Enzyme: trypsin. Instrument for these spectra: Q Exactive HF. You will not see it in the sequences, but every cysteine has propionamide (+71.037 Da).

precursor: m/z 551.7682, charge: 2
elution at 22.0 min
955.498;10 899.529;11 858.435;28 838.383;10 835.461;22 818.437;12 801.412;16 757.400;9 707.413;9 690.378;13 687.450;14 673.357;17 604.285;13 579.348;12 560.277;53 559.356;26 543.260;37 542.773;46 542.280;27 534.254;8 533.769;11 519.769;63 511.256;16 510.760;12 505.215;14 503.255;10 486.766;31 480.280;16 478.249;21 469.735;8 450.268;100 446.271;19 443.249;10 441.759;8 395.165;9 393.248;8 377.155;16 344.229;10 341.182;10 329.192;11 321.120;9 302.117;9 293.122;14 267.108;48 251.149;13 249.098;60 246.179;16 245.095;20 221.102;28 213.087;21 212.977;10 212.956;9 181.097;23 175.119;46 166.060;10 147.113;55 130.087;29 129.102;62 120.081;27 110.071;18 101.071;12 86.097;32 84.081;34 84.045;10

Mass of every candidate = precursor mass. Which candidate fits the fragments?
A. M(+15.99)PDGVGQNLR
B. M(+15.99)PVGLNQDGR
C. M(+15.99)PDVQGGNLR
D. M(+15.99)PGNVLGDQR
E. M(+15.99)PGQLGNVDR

Choice E (M(+15.99)PGQLGNVDR).

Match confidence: 0.99
Matched peaks:
519.769,precursor-CH4SO^2
560.277,y5
542.773,precursor-H2O^2
175.119,y1
543.260,b5
86.097,Imm-L/I
858.435,y8
181.097,b2-CH4SO
478.249,y9^2
245.095,b2
673.357,y6
801.412,y7
101.071,Imm-Q
503.255,y4
84.045,Imm-Q-NH3
955.498,y9
302.117,b3
469.735,y9-NH3^2
Probably mixed in: EHQQVSFVK, 2+, precursor 551.29. Ions: y1 147.113, y2 246.179, b2 267.108, y3 393.248, b3 395.165, y4 480.280, y5 579.348, y7 835.461